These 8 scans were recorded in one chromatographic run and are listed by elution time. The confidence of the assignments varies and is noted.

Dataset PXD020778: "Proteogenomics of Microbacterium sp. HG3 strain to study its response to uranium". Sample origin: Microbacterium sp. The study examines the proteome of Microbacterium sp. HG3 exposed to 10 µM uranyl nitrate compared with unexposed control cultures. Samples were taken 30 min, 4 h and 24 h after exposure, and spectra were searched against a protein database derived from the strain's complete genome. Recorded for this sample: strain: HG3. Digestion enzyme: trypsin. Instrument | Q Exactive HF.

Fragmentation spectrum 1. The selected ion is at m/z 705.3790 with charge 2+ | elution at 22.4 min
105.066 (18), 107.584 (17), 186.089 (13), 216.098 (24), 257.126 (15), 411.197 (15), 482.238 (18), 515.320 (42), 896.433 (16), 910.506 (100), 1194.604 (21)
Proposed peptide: GGAAATAPGALTPAQR, 0.60
Annotated peaks:
y9: 910.506
b7-H2O: 482.238
b6-H2O: 411.197
b4: 257.126
b3: 186.089

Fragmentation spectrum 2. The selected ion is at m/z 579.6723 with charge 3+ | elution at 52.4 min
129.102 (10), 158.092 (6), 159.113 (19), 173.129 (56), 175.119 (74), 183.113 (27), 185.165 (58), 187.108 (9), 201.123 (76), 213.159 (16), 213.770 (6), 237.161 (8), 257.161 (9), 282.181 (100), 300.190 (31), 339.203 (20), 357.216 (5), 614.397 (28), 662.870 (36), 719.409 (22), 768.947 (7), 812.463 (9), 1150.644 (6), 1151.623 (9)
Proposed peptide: ISVIGVGPERDQVIVR, 0.90
Annotated peaks:
b3-H2O: 282.181
b2: 201.123
y1: 175.119
internal-VI-CO: 185.165
a2: 173.129
y12++: 662.870
b3: 300.190
y5: 614.397
b2-H2O: 183.113
y13++: 719.409
internal-SV-CO: 159.113
internal-VI: 213.159
y10-NH3: 1151.623
y2-NH3: 257.161
internal-SV: 187.108
y15++: 812.463
y14++: 768.947
y1-NH3: 158.092
internal-SVIG: 357.216

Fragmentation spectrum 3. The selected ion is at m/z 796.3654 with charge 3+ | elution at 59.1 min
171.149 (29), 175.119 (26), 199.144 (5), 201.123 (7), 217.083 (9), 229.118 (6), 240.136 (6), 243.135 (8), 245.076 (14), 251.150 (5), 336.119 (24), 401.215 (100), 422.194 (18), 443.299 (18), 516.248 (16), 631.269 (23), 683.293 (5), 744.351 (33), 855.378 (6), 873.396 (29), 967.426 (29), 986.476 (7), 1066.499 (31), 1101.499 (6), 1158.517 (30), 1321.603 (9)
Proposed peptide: FHHISTDEVYGDLELDDPER, 0.99
Annotated peaks:
y3: 401.215
y6: 744.351
b9: 1066.499
y10: 1158.517
y7: 873.396
b8: 967.426
y1: 175.119
internal-YGD: 336.119
y5: 631.269
b3: 422.194
y4: 516.248
internal-DE: 245.076
y11: 1321.603
internal-TD: 217.083
internal-LE: 243.135
y8: 986.476
internal-IS: 201.123
y9: 1101.499
y7-H2O: 855.378
internal-EV: 229.118
internal-HI: 251.150

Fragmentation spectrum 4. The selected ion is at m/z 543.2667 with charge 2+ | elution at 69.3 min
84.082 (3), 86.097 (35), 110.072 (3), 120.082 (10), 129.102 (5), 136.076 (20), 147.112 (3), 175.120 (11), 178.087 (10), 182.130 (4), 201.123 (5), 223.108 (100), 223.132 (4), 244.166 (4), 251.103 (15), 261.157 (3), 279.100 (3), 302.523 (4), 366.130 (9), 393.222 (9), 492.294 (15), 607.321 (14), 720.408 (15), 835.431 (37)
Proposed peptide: SYDLDVFAR, 0.99
Annotated peaks:
a2: 223.108
y7: 835.431
Imm-L/I: 86.097
Imm-Y: 136.076
y6: 720.408
y4: 492.294
b2: 251.103
y5: 607.321
y1: 175.120
Imm-F: 120.082
b3: 366.130
y3: 393.222
internal-YD: 279.100

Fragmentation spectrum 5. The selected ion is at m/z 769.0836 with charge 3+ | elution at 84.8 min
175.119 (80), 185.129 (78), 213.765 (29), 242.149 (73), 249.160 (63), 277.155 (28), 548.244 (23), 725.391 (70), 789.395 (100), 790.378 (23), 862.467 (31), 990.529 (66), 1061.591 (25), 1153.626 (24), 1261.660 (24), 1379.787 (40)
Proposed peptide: ALGVDVVDRLDLLHGALPM[Oxidation]ER, 0.90
Annotated peaks:
y7: 789.395
y1: 175.119
b2: 185.129
b3: 242.149
y7-CH4SO: 725.391
b13: 1379.787
b11: 1153.626
y4: 548.244

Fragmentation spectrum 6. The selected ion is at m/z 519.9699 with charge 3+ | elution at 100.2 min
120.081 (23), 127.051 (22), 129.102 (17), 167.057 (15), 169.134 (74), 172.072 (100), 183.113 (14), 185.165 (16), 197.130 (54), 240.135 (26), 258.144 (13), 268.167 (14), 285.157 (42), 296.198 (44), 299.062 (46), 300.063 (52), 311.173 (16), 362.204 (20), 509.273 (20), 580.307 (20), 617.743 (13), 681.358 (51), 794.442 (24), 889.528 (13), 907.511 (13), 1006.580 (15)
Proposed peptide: GNIAPVVLLTAFSQK, 0.99
Annotated peaks:
b2: 172.072
internal-PV-CO: 169.134
internal-PV: 197.130
y6: 681.358
internal-PVV: 296.198
b3: 285.157
y7: 794.442
Imm-F: 120.081
y5: 580.307
y4: 509.273
y3: 362.204
y1-H2O: 129.102
internal-APV: 268.167
y2-NH3: 258.144

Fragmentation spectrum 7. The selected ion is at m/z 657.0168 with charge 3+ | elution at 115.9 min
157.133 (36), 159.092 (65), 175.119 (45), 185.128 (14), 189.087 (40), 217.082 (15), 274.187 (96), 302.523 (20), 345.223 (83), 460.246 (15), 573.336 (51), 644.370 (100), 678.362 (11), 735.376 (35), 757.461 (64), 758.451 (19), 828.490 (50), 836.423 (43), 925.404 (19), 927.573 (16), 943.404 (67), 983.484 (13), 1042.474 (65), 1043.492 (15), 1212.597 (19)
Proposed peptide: EGADRLADDVVAIALDGLR, 0.70; alternatively EGADRLADDVVALALDGLR, 0.30
Annotated peaks for the first candidate:
y6: 644.370
y3: 345.223
b9: 943.404
b10: 1042.474
y7: 757.461
y5: 573.336
y8: 828.490
y1: 175.119
internal-LA-CO: 157.133
b9-H2O: 925.404
b12: 1212.597
y9: 927.573
y4: 460.246
internal-LA: 185.128

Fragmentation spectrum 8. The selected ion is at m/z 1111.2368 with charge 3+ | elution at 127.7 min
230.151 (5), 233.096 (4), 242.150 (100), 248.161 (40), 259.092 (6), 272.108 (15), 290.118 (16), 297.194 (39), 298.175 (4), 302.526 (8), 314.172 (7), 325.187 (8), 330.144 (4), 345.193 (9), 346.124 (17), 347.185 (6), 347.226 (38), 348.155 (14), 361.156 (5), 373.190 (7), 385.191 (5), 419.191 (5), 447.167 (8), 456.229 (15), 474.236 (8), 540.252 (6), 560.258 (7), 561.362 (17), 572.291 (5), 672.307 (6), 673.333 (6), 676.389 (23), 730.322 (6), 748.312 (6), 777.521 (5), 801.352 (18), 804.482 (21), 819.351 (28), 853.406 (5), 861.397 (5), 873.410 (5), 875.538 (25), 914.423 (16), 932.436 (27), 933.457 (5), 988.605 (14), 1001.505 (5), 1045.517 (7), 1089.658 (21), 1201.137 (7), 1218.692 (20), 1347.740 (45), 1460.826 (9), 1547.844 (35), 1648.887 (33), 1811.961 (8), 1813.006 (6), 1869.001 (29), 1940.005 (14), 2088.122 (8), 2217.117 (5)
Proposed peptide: ALGMTSEEILAEFAGYTSIEETLAKDTIVTK, 0.99
Annotated peaks:
b3: 242.150
y12: 1347.740
y2: 248.161
y3: 347.226
y14: 1547.844
y15: 1648.887
y17: 1869.001
b8: 819.351
b9: 932.436
y6: 676.389
y10: 1089.658
y7: 804.482
y11: 1218.692
b8-H2O: 801.352
internal-SEE: 346.124
y5: 561.362
internal-GMT: 290.118
b9-H2O: 914.423
internal-GMT-H2O: 272.108
b5-H2O: 456.229
y18: 1940.005
internal-AEF: 348.155
y9: 988.605
a4: 345.193
y13: 1460.826
y16: 1811.961
b5: 474.236
internal-LAE: 314.172
b4: 373.190
b10: 1045.517
b7-H2O: 672.307
internal-EE: 259.092
internal-AEFA: 419.191
y2-H2O: 230.151
internal-MT: 233.096
internal-AEF-H2O: 330.144